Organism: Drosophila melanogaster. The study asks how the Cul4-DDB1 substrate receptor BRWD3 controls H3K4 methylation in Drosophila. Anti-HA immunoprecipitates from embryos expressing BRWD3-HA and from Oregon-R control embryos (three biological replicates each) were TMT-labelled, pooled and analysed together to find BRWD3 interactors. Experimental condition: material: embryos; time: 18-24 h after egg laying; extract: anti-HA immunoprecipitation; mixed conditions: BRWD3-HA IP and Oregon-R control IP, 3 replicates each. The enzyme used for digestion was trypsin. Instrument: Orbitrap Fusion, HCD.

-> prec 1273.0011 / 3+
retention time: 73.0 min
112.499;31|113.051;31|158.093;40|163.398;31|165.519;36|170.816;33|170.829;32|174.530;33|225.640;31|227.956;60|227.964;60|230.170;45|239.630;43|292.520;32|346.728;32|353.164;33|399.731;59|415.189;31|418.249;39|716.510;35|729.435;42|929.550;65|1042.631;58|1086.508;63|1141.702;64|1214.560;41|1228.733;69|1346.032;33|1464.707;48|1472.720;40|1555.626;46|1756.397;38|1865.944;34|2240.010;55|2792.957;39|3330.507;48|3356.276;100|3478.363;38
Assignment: (tmt)-STTPISLIVSPTAELTQQQQLHQQQNAGQGGNGR, high
Mods: a TMT 6/10/11-plex tag on the N-terminus
Formula: C157[13C]4H267N50[15N]O56
Precursor error: +2.6 ppm
Matched intensity: 34%
Bond coverage: 9 of 33
Protein match: Trailer hitch, isoform H (tral, M9PF20)
Residues: 220-253
Residues the ladder does not order: S1-T2, T3-I5, S6-L7, P11-Q20, L21-H22, Q24-R34
Fragment assignments:
- 1228.733: b10+
- 929.550: b7+
- 1141.702: b9+
- 1086.508: y11+
- 1042.631: b8+
- 1464.707: y14+
- 230.170: intact tag
- 729.435: b5+
- 1214.560: y12+
- 158.093: y1-NH3+
- 418.249: b2+